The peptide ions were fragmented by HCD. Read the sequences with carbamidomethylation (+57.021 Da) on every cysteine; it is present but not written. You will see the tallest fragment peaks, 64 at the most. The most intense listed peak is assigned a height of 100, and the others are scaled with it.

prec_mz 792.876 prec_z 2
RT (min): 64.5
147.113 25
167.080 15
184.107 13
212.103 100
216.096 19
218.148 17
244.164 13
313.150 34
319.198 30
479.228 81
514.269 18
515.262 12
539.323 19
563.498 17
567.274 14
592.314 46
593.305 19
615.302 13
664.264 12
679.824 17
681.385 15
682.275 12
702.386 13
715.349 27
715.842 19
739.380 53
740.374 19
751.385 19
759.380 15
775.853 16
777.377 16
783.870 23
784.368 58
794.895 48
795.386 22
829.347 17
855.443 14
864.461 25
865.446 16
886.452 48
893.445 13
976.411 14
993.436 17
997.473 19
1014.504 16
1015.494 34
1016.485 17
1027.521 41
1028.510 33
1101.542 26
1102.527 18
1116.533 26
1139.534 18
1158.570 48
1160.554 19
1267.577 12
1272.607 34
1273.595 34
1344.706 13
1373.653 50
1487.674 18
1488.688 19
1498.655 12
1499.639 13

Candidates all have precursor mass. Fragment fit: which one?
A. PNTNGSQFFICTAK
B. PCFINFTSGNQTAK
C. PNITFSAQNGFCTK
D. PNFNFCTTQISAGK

A, i.e. PNTNGSQFFICTAK. Per candidate, the matched b and y ions number 16 for A, 4 for B, 4 for C and 4 for D.

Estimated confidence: 0.99
What each peak is: b2+ = 212.10, y4+ = 479.23, precursor-NH3++ = 784.37, y6+ = 739.38, y12+ = 1373.65, y7+ = 886.45, y10+ = 1158.57, y5+ = 592.31, b3+ = 313.15, y11+ = 1272.61, y3+ = 319.20, y9+ = 1101.54, y1+ = 147.11, precursor-H2O++ = 783.87, internal NT = 216.10, y8-NH3+ = 997.47, y13+ 13C = 1488.69, y13+ = 1487.67, y2+ = 218.15, b8-NH3+ = 829.35, b9+ = 993.44, y8+ = 1014.50, b9-NH3+ = 976.41, a2+ = 184.11, b7-NH3+ = 682.28